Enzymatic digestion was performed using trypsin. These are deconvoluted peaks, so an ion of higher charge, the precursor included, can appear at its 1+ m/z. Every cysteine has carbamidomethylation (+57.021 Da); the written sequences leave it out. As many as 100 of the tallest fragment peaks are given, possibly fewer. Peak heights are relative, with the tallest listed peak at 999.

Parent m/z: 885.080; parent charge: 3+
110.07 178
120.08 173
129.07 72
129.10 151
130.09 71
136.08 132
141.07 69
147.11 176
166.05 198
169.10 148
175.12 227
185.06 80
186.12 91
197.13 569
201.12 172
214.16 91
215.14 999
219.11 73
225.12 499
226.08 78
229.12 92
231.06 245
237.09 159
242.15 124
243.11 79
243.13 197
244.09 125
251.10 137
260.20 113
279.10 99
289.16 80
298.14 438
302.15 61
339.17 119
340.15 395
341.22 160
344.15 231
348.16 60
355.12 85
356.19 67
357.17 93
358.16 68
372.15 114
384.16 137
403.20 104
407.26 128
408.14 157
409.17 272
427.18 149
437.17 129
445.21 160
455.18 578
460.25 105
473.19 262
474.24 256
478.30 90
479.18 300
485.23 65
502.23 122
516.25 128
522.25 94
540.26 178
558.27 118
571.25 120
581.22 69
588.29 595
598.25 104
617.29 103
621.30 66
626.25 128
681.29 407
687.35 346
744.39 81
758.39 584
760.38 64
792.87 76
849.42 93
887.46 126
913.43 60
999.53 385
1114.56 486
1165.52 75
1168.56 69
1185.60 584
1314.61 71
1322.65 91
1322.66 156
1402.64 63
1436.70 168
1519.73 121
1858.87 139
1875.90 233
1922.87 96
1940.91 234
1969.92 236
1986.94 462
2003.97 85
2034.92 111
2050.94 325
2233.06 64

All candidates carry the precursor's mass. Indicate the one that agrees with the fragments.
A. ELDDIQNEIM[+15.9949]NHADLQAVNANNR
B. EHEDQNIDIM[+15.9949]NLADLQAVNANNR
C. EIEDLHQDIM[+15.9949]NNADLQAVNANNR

Candidate A. Counting the matched b and y ions gives 16 for A, 10 for B and 11 for C.

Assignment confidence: very strong
Peaks accounted for: 215.14 (a2) | 588.29 (y5) | 1185.60 (y11) | 758.39 (y7) | 455.18 (b4-18) | 225.12 (b2-18) | 1114.56 (y10) | 340.15 (b3-18) | 999.53 (y9) | 687.35 (y6) | 2050.94 (y18-17) | 473.19 (b4) | 474.24 (y4) | 231.06 (int. DD) | 1875.90 (y17-64) | 344.15 (int. LDD) | 175.12 (y1) | 243.13 (b2) | 110.07 (immonium H) | 201.12 (int. LD-28) | 1436.70 (y13) | 1322.66 (y12) | 244.09 (int. NE) | 242.15 (int. IQ) | 1519.73 (y14-64) | 571.25 (y5-17) | 372.15 (int. QNE) | 403.20 (y3) | 1922.87 (y17-17) | 357.17 (int. DIQ) | 229.12 (int. LD) | 214.16 (int. IQ-28) | 2003.97 (y18-64) | 289.16 (y2) | 243.11 (int. QN) | 226.08 (int. NE-18) | 1168.56 (y11-17) | 358.16 (b3) | 356.19 (int. IQN) | 913.43 (y16^2)